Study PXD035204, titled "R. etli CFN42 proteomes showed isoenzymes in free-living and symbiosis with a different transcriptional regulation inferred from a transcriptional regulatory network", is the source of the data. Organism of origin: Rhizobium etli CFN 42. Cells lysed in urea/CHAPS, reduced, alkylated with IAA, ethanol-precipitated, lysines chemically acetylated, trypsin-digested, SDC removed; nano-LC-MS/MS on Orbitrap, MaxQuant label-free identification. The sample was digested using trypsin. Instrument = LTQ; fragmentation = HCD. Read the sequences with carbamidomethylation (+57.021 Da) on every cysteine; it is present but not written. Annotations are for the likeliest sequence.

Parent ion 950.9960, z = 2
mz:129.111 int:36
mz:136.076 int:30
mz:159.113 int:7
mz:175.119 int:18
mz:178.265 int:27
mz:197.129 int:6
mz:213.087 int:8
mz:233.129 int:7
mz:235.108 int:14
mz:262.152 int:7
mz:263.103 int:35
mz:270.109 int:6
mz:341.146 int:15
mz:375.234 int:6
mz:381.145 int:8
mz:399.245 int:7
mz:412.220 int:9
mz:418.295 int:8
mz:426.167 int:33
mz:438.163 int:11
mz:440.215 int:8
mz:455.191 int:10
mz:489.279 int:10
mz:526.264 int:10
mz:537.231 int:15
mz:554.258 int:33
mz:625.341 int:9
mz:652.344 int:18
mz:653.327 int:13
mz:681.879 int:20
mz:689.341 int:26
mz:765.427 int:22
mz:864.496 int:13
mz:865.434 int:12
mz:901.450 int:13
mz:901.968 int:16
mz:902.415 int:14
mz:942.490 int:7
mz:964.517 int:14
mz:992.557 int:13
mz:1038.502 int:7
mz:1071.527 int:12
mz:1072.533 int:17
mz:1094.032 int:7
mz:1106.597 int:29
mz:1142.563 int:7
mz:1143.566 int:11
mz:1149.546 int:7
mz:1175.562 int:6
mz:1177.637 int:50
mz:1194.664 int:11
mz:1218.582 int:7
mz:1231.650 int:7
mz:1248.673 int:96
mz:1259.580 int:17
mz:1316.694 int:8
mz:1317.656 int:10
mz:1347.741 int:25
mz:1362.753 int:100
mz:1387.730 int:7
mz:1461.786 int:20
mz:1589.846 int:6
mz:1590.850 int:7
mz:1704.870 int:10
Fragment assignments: 175.119 y1 +R; 262.152 y2 +S; 375.234 y3 +L; 489.279 y4 +N; 652.344 y5 +Y; 765.427 y6 +L; 864.496 y7 +V; 992.557 y8 +Q; 1106.597 y9 +N; 1177.637 y10 +A; 1248.673 y11 +A; 1347.741 y12 +V; 1461.786 y13 +N; 1589.846 y15 +GA; 1704.870 y16 +D; 197.129 b2 +VP; 440.215 b5 +DGA; 554.258 b6 +N; 653.327 b7 +V; 537.231 b6-NH3; 1231.650 b13-H2O; 412.220 a5; 526.264 a6; 942.490 precursor-NH3^2; 213.087 PD internal; 270.109 PDG internal; 341.146 PDGA internal; 455.191 PDGAN internal; 136.076 immonium Y; 1590.850 y15 M+1
Match: VPDGANVAANQVLYNLSR
Match confidence: secure
Modifications: none
Molecular formula: C82H133N25O27
Monoisotopic mass: 1899.9803 Da
Error: -1.5 ppm
Explained intensity: 49%
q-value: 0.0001
Protein: Oxidoreductase protein (RHE_CH02788, Q2K6H9)
Location: 132-149
Precursor neutral mass: 1899.977 Da